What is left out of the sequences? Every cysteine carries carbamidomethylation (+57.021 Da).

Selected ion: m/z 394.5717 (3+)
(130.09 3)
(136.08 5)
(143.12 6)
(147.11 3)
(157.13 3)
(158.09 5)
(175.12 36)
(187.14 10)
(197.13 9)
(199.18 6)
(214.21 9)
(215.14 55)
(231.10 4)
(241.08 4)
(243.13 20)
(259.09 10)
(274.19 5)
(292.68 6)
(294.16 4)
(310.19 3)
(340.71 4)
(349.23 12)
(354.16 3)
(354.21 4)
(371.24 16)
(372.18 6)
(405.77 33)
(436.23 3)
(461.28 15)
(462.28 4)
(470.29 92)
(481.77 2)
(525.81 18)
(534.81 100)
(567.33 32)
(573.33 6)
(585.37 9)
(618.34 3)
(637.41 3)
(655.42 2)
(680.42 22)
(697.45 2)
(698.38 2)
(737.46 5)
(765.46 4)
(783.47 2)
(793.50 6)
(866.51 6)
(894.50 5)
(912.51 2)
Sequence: LEELLGRPVR 99%
Elemental formula: C52H92N16O15
Monoisotopic mass: 1180.6928 Da
Error: +0.4 ppm
Backbone bonds with an ion: 8 of 9
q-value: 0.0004
Neutral mass: 1180.693 Da
Labelled peaks:
y9++	534.81
y8++	470.29
a2	215.14
y1	175.12
y7++	405.77
y5-NH3	567.33
y6-NH3	680.42
b2	243.13
y9-H2O++	525.81
y3	371.24
y8-H2O++	461.28
y6++	349.23
internal EE	259.09
internal PV	197.13
y5++	292.68
y7-NH3	793.50
b3	372.18
y2	274.19
y1-NH3	158.09
internal EE-CO	231.10
y3-NH3	354.21
y6-NH3++	340.71
internal EE-H2O	241.08
b3-H2O	354.16
y6	697.45

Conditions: Digestion: trypsin. Which instrument? Q Exactive.